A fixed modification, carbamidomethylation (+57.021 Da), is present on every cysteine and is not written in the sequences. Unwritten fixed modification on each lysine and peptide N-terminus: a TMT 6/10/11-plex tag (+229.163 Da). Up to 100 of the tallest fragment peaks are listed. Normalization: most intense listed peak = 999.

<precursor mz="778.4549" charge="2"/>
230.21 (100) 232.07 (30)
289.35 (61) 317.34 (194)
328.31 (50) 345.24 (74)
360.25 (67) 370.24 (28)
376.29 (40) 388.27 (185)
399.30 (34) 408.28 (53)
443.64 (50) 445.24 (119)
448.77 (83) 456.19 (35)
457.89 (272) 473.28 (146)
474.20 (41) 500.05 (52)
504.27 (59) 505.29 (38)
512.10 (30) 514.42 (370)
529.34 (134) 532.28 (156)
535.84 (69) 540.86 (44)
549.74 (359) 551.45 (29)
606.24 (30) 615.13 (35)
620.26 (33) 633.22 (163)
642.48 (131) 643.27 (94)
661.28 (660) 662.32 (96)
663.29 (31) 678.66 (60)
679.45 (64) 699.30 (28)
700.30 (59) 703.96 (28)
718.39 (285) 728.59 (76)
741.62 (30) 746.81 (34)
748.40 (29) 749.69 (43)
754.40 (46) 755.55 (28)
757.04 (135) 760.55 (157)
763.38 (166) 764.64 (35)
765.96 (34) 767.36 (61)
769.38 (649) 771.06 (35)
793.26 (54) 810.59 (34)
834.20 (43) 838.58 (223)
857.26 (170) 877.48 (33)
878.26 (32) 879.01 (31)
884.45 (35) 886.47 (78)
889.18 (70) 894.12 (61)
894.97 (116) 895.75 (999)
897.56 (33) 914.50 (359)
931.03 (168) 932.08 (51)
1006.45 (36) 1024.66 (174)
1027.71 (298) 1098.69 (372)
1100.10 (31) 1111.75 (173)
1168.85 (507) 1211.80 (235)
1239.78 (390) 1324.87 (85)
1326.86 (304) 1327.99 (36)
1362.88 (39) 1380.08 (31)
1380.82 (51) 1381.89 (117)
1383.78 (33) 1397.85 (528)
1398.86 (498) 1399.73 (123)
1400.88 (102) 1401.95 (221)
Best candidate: SAGSEGPVLAILGR
Conf.: high, 99%
Modifications: only the fixed ones
Molecular formula: C65[13C]4H119N18[15N]O21
Precursor error: +1.3 ppm
Explained intensity: 54%
Cleavages seen: 13 of 13
Source protein: Vacuolar membrane protease (PAPYR_1051, A0ABQ8UTE9)
Residues: 675-688
Annotation:
- y2, 232.07
- a1, 289.35
- b1, 317.34
- y3-NH3, 328.31
- y3, 345.24
- a2, 360.25
- b2-H2O, 370.24
- b2, 388.27
- b3, 445.24
- b4-H2O, 514.42
- y5, 529.34
- b4, 532.28
- y6, 642.48
- b5, 661.28
- b5 13C, 662.32
- b6, 718.39
- y7, 741.62
- parent-H2O^2+, 769.38
- y8, 838.58
- y9, 895.75
- b8, 914.50
- y10, 1024.66
- b9, 1027.71
- b10, 1098.69
- y11, 1111.75
- y12, 1168.85
- b11, 1211.80
- y13, 1239.78
- b12, 1324.87
- b13, 1381.89

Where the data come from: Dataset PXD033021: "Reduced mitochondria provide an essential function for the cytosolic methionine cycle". Organism: Paratrimastix pyriformis. Sample conditions: material: cells; tmt channels: differential centrifugation subcellular fractions (LOPIT). Proteolysis: trypsin. Instrument = Orbitrap Fusion; fragmentation = CID. Expect fragment mass errors of up to 0.5 m/z.